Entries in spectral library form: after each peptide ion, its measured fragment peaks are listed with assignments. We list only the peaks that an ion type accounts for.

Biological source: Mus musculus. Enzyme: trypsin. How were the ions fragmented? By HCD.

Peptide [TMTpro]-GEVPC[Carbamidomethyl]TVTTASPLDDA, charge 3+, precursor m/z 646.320
<peaks>
159.076 <4> int. AS
167.081 <5> int. SP-H2O
183.149 <15> int. PL-CO
185.092 <4> int. SP
187.071 <4> y2-H2O
203.066 <6> int. DD-CO
205.082 <15> y2
211.144 <9> int. PL
230.095 <3> int. PC[Carbamidomethyl]-CO
231.061 <14> int. DD
258.091 <6> int. PC[Carbamidomethyl]
326.171 <21> int. EVP
341.127 <7> int. PC[Carbamidomethyl]T-H2O
359.138 <5> int. PC[Carbamidomethyl]T
413.203 <6> int. SPLD
441.198 <18> int. PLDD
491.278 <32> b2
512.235 <5> y5-H2O
530.245 <24> y5
562.351 <10> a3
590.346 <100> b3
617.276 <6> y6
847.429 <12> b5
930.466 <15> b6-H2O
948.477 <11> b6
1047.545 <8> b7
</peaks>
Assignment confidence: very strong

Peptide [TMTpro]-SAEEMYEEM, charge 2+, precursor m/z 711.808
<peaks>
136.075 <75> immonium Y
150.058 <22> y1
231.097 <4> int. EE-CO
241.082 <8> int. EE-H2O
259.092 <10> int. EE
261.090 <28> y2-H2O
265.118 <8> int. YE-CO
267.117 <3> int. MY-CO
279.100 <4> y2
293.113 <15> int. YE
295.111 <2> int. MY
305.214 <2> whole tag
390.133 <3> y3-H2O
392.246 <5> b1
422.155 <4> int. YEE
424.153 <2> int. EMY
463.284 <7> b2
592.326 <16> b3
693.374 <6> a4
703.357 <2> b4-H2O
721.368 <86> b4
824.413 <9> a5
834.397 <5> b5-H2O
852.408 <100> b5
987.478 <7> a6
997.463 <2> b6-H2O
1015.471 <27> b6
1116.519 <4> a7
1144.514 <20> b7
1273.555 <2> b8
</peaks>
Assignment confidence: very strong

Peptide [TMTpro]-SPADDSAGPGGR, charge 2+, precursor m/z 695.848
<peaks>
158.092 <5> y1-NH3
175.119 <9> y1
305.214 <9> whole tag
364.251 <8> a1
369.188 <14> y4-NH3
386.214 <7> y4
392.246 <57> b1
426.209 <11> y5-NH3
443.235 <8> y5
514.273 <5> y6
601.305 <100> y7
675.363 <32> b4
686.841 <19> precursor-H2O^2+
716.331 <65> y8
790.390 <44> b5
831.359 <5> y9
877.423 <7> b6
948.458 <15> b7
999.448 <70> y11
1005.480 <20> b8
</peaks>
Assignment confidence: very strong